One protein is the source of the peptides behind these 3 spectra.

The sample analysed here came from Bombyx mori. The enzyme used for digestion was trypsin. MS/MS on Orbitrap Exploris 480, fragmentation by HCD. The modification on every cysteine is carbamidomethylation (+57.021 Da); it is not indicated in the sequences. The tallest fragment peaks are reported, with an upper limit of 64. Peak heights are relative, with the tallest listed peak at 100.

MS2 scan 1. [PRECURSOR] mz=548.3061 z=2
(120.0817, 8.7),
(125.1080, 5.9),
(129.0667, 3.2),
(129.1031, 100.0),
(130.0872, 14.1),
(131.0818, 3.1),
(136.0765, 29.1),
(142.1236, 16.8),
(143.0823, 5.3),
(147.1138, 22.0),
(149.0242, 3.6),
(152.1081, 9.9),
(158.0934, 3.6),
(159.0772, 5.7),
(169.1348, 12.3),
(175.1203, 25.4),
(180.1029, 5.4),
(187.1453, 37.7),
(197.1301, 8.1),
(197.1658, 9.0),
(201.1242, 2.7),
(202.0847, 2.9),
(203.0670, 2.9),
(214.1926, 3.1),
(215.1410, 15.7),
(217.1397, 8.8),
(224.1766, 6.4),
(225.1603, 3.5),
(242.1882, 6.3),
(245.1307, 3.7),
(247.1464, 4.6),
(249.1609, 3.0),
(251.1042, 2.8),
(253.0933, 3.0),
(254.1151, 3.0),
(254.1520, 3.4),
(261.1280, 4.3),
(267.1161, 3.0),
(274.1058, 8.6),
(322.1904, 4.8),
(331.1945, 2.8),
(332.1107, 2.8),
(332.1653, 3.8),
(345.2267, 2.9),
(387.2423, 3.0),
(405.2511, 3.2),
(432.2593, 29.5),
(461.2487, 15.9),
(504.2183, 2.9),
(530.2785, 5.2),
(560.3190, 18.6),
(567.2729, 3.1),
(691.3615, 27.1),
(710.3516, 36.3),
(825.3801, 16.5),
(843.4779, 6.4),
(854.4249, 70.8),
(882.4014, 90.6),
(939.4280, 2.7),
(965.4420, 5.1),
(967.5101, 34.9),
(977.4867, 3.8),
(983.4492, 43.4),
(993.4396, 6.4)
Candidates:
1. KLYMVGQTR - 0.99
Peak labels:
ion	m/z
immonium Y	136.0765
y1-NH3	158.0934
y1	175.1203
a2	214.1926
b2-H2O	224.1766
b2-NH3	225.1603
b2	242.1882
b3-H2O	387.2423
b3	405.2511
y4	461.2487
y5	560.3190
y6	691.3615
y7	854.4249
y8	967.5101

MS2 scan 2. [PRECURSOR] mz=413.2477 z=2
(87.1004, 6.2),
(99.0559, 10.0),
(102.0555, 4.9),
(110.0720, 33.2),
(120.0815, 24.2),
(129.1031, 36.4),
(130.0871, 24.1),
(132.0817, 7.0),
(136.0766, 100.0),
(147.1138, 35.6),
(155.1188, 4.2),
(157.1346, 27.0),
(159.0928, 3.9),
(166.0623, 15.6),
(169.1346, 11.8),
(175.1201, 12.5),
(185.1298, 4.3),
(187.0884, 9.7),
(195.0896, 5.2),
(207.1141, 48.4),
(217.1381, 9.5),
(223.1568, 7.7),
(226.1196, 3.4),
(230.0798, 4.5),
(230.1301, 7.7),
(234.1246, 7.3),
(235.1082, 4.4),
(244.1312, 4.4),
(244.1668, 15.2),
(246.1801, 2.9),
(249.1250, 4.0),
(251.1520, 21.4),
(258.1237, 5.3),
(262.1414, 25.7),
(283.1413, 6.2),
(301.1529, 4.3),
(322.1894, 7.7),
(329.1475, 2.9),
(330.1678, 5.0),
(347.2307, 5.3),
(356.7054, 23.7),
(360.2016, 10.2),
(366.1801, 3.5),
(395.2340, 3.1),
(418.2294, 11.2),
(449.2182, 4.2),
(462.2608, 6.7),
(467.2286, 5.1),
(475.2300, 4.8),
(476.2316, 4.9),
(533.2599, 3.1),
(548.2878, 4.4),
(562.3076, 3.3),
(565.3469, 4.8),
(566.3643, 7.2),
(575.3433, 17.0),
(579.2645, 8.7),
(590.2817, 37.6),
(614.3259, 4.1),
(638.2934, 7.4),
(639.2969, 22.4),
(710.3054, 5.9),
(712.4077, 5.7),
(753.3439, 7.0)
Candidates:
1. IHIDTVK - 0.99
Peak labels:
ion	m/z
immonium H	110.0720
y1-H2O	129.1031
y1-NH3	130.0871
y1	147.1138
a2	223.1568
y2	246.1801
b2	251.1520
internal-IDT	330.1678
y3	347.2307
y6(2+)	356.7054
internal-HID	366.1801
y4	462.2608
internal-HIDT	467.2286
b5-H2O	562.3076
y5	575.3433
y6	712.4077

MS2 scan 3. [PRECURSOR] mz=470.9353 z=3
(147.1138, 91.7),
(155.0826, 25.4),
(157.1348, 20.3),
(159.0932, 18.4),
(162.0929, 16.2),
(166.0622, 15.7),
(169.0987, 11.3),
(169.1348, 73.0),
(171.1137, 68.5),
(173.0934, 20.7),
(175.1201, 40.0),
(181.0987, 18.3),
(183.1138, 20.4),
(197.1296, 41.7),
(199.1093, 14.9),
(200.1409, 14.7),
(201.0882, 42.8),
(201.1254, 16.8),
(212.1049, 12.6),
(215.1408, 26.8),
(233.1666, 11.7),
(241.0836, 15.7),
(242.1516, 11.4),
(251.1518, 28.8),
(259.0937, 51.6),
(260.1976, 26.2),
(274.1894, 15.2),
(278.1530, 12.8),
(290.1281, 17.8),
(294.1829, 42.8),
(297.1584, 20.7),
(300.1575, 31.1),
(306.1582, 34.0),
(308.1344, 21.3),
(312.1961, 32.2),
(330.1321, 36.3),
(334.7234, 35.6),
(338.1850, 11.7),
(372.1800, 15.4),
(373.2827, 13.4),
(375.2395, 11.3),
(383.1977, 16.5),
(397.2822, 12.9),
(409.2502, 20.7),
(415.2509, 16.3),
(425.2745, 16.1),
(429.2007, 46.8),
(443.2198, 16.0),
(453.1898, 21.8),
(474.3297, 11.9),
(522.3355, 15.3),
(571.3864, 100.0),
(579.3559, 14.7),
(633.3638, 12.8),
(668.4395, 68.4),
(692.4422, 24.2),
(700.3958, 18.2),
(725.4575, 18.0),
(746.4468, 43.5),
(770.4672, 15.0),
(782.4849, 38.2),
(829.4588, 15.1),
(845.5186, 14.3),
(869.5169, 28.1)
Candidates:
1. VAEELSGGPPTLIK - 0.99
Peak labels:
ion	m/z
y1	147.1138
b2	171.1137
internal-GGP	212.1049
y2	260.1976
internal-PTL-H2O	294.1829
b3	300.1575
internal-PTL	312.1961
internal-AEE	330.1321
y6(2+)	334.7234
internal-EEL	372.1800
y3	373.2827
internal-PPTL	409.2502
b4	429.2007
internal-AEEL	443.2198
y4	474.3297
internal-PPTLI	522.3355
y5	571.3864
y6	668.4395
y7	725.4575
y8	782.4849
y9	869.5169

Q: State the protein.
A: Adenylate cyclase (692922, Q2F5T9).

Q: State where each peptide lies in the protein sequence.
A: VAEELSGGPPTLIK (19-32), KLYMVGQTR (108-116), IHIDTVK (117-123).

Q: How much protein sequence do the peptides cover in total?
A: Coverage = 30/174 residues = 17%.